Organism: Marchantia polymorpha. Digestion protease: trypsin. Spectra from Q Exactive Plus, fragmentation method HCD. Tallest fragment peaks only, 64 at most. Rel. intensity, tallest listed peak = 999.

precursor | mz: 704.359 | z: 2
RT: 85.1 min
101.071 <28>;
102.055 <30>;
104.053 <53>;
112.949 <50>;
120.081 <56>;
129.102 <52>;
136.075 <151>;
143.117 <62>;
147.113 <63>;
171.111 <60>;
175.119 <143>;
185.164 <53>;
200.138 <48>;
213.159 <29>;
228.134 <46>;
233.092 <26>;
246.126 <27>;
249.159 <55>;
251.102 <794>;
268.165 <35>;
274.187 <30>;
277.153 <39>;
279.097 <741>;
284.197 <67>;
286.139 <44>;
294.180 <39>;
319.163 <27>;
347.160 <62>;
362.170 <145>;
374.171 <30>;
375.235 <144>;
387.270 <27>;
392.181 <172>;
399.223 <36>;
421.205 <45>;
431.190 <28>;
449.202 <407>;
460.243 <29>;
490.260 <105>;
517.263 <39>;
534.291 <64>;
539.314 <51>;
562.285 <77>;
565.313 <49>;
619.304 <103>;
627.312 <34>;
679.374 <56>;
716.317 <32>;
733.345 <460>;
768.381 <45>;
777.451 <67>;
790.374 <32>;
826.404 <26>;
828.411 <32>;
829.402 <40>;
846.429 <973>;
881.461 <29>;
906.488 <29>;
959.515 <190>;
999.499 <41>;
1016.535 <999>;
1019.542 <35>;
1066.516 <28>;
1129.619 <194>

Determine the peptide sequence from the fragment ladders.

Neutral precursor mass: 1406.703 Da, from m/z 704.359 at charge 2+.

With water plus a proton (19.018) as the starting point, the y ladder from the C-terminus reads:
y1 175.119: +156.101 = R
y3 375.235: +200.116 = a gap that fits L/I + S, or T + V (order open)
y4 490.260: +115.025 = D
y5 619.304: +129.044 = E
y6 733.345: +114.041 = N
y7 846.429: +113.084 = L/I
y8 959.515: +113.086 = L/I
y9 1016.535: +57.020 = G
y10 1129.619: +113.084 = L/I
Last y ion to whole peptide (MH+): 278.09 = a gap that fits D + Y, or F + M, or M + M(+15.99) (order open)

b-ion series, N-terminus onward, starting at 1.007 (a proton):
b2 279.097: +278.090 = a gap that fits D + Y, or F + M, or M + M(+15.99) (order open)
b3 392.181: +113.084 = L/I
b4 449.202: +57.021 = G
b5 562.285: +113.083 = L/I

Sequence with mass gaps: (278.090 Da)LGLLNED(200.116 Da)R. Mass does not tell L from I, so L stands for either.

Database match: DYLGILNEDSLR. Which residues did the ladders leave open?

The gap of 278.090 is DY, calculated 278.090.
The gap of 200.116 is SL, calculated 200.116.
Whole peptide: calculated 1406.704 Da, measured 1406.703.

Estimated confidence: confident
Peak annotations:
- 102.055: E immonium
- 136.075: Y immonium
- 143.117: int. LG-CO
- 171.111: int. LG
- 175.119: y1
- 200.138: int. LN-CO
- 228.134: int. LN
- 249.159: int. YL-CO
- 251.102: a2
- 277.153: int. YL
- 279.097: b2
- 284.197: int. LGI
- 374.171: b3-H2O
- 375.235: y3
- 392.181: b3
- 421.205: a4
- 431.190: b4-H2O
- 449.202: b4
- 490.260: y4
- 534.291: a5
- 562.285: b5
- 565.313: y10²⁺
- 619.304: y5
- 716.317: y6-NH3
- 733.345: y6
- 828.411: y7-H2O
- 829.402: y7-NH3
- 846.429: y7
- 959.515: y8
- 1016.535: y9
- 1129.619: y10